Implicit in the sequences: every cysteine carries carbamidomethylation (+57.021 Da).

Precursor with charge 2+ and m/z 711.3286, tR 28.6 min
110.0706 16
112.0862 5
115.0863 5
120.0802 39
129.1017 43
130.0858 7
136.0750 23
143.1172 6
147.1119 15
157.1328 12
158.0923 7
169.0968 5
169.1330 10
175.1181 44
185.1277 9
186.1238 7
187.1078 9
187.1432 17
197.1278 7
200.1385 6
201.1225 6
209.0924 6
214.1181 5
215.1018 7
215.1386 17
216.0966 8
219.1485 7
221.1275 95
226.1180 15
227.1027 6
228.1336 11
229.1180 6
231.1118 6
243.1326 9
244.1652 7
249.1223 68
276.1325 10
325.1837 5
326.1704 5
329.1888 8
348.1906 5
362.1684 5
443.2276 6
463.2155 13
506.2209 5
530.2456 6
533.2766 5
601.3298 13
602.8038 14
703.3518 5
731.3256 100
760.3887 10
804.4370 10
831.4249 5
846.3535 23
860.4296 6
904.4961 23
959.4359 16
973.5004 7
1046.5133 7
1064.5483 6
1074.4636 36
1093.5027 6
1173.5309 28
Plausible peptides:
  TFVDIDPQSEDR (very strong, 99%)
PTMs: none | Chemical formula: C60H92N16O24 | Monoisotopic mass: 1420.6470 Da | Backbone bonds with an ion: 7 of 11 | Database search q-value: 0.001 | Observed mass: 1420.643 Da | Order not shown by the fragments: T1-F2, P7-Q8, S9-D11
Peak annotations: 175.12 = y1; 506.22 = y4; 731.33 = y6; 846.35 = y7; 959.44 = y8; 1074.46 = y9; 1173.53 = y10; 249.12 = b2; 348.19 = b3; 463.22 = b4; 158.09 = y1-17; 231.11 = b2-18; 221.13 = a2; 187.11 = internal VD-28; 201.12 = internal DI-28; 215.10 = internal VD; 216.10 = internal QS; 226.12 = internal PQ; 229.12 = internal DI; 326.17 = internal IDP; 362.17 = internal FVD; 112.09 = imm. R-17; 120.08 = imm. F

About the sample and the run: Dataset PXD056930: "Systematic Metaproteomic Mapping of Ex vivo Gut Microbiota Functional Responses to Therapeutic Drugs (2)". Experimental condition: organism: human gut metagenome; material: feces (ex vivo cultured gut microbiota). The enzyme used for digestion was trypsin. Instrument and fragmentation method: Orbitrap Exploris 480, HCD.